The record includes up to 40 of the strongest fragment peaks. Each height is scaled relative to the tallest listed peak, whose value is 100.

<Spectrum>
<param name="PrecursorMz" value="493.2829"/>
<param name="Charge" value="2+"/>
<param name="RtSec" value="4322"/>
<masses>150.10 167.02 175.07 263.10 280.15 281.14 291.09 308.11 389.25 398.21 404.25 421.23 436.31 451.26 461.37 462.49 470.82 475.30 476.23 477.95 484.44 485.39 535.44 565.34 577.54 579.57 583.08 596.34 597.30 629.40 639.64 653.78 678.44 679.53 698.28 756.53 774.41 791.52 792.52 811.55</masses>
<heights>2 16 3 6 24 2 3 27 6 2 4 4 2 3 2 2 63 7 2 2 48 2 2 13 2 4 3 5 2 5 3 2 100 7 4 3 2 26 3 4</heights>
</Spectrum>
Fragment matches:
175.07	y1
451.26	y3
565.34	y4
678.44	y5
791.52	y6
308.11	b2
421.23	b3
535.44	b4
698.28	b5
811.55	b6
167.02	a1
280.15	a2
484.44	prec-18^2
679.53	y5 iso1
792.52	y6 iso1
Interpretation: [Carbamidomethyl]-HLLNYLR
Confidence: 90%
Intensity explained: 68%; Source protein: Small ribosomal subunit protein uS15 (rpsO, A6QGH2); Residues: 65-71; Organism: Staphylococcus aureus; Observed mass: 984.551 Da

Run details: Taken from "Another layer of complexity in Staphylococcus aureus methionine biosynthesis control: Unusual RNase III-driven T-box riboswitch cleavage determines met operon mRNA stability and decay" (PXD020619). The material is from Staphylococcus aureus subsp. aureus str. Newman. Proteolysis: trypsin. Ions fragmented via CID. Expect fragment mass errors of up to 0.5 m/z.